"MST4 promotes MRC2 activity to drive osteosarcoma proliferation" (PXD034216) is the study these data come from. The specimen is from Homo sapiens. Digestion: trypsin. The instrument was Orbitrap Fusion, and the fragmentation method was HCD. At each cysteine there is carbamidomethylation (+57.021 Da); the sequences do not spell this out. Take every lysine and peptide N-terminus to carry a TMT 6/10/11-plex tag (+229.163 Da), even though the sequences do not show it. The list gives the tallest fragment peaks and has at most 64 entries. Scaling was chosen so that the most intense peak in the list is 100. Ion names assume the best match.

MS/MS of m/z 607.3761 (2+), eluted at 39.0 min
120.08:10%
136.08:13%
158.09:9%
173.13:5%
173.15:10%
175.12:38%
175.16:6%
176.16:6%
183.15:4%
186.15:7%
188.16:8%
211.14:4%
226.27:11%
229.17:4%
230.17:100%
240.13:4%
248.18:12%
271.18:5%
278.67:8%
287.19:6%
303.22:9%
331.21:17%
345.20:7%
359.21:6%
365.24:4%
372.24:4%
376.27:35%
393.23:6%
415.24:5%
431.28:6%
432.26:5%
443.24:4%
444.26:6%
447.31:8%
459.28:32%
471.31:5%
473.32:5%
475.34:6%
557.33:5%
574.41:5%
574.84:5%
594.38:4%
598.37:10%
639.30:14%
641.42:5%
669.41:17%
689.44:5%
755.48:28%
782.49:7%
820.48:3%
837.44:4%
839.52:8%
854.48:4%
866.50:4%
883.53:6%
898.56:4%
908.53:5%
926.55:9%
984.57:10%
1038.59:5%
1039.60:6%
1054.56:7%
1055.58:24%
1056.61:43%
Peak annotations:
158.09 y1-NH3
175.12 y1
230.17 cleaved tag
271.18 y2-NH3
303.22 a1
331.21 b1
431.28 a2
432.26 y4
459.28 b2
598.37 p-H2O(2+)
641.42 a4
669.41 b4
755.48 y7
782.49 b5
839.52 b6
866.50 y8-NH3
883.53 y8
908.53 b7-H2O
926.55 b7
Peptide: TQPLLGSIR (very strong, 99%)
Monoisotopic mass: 1212.7393 Da
Intensity explained: 46%
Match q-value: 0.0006
Measured neutral mass: 1212.738 Da
Order not shown by the fragments: P3-L4